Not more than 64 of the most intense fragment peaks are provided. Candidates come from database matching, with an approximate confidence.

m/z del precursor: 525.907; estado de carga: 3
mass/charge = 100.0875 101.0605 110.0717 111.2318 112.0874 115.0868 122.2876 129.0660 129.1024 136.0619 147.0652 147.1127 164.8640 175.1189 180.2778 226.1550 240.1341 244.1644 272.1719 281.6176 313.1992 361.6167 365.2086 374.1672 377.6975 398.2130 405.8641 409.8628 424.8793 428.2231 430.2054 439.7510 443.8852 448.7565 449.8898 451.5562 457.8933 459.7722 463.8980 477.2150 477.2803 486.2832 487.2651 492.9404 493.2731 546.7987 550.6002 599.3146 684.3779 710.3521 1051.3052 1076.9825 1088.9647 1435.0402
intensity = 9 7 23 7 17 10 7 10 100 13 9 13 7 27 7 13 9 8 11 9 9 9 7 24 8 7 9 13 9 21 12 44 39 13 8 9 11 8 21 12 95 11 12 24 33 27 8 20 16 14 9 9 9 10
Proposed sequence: no confident match
Measured neutral mass: 1574.699 Da

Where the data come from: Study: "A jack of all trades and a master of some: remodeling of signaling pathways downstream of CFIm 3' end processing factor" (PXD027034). The sample analysed here came from Homo sapiens. The sample: material: cultured cells (cell line). Instrument | Q Exactive HF.